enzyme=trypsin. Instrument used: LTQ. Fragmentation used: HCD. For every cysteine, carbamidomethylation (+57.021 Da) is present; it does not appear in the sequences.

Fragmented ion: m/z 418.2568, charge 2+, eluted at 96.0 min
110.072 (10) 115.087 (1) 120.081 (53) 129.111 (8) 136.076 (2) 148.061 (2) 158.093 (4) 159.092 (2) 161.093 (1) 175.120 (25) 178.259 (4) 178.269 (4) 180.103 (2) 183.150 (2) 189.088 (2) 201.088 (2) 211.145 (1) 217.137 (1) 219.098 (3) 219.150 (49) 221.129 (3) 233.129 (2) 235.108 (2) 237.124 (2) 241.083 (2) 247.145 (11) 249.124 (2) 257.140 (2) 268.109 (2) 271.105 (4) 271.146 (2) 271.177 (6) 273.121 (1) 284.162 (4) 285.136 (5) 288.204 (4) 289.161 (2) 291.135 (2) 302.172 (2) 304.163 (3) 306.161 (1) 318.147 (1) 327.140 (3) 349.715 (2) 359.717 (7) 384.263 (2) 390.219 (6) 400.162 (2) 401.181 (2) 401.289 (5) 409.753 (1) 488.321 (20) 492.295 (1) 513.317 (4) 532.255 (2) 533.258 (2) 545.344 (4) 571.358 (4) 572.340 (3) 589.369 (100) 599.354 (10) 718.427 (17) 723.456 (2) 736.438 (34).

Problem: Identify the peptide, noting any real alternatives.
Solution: VFTSLLR
Probability: 99%
Other candidates: none in contention

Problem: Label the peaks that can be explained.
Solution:
- 120.081: immonium F
- 158.093: y1-NH3
- 161.093: int. TS-CO
- 175.120: y1
- 189.088: int. TS
- 219.150: a2
- 221.129: int. FT-CO
- 247.145: b2
- 249.124: int. FT
- 271.177: y2-NH3
- 284.162: int. TSL-H2O
- 288.204: y2
- 302.172: int. TSL
- 359.717: y6-H2O^2+
- 384.263: y3-NH3
- 401.289: y3
- 488.321: y4
- 571.358: y5-H2O
- 572.340: y5-NH3
- 589.369: y5
- 718.427: y6-H2O
- 736.438: y6

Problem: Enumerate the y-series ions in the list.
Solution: y1, y2, y3, y4, y5 and y6.